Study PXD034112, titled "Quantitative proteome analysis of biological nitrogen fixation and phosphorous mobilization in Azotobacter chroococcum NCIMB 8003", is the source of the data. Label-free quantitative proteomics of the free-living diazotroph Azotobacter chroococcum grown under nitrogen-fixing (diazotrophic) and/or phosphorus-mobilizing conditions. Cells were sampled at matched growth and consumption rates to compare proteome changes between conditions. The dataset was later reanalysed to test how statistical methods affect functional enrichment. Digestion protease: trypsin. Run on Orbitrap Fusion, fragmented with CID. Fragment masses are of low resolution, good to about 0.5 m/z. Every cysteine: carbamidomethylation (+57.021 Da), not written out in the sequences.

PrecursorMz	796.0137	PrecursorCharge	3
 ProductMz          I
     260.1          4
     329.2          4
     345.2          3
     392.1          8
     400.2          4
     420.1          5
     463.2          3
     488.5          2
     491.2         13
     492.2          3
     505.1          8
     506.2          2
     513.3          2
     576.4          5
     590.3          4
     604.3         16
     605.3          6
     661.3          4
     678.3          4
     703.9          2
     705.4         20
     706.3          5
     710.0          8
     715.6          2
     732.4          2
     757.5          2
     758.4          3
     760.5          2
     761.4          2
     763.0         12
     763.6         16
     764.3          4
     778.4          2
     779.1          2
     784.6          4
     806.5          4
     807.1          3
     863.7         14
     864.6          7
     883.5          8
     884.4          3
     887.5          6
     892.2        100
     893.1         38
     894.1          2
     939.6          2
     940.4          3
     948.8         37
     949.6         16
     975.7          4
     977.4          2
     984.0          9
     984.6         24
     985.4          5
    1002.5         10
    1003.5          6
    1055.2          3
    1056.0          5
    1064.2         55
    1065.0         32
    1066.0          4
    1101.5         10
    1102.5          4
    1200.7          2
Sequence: VCCAIGNSDGNFDEGERAVCR - very strong
Modifications: only the fixed ones
Precursor mass error: +12.4 ppm
Bond coverage: 8 of 20
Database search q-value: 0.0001
Precursor neutral mass: 2385.019 Da
Peaks accounted for:
892.2  y16^2+
1064.2  y19^2+
948.8  y17^2+
705.4  y12^2+
604.3  b5
863.7  y15^2+ or b16^2+
491.2  b4
763.0  y13^2+
984.0  y18^2+
392.1  a3
710.0  y19^3+
505.1  y4
605.3  b5 13C
420.1  b3
806.5  y14^2+
260.1  b2
492.2  b4 13C
758.4  b7-NH3
977.4  b9
506.2  y4 13C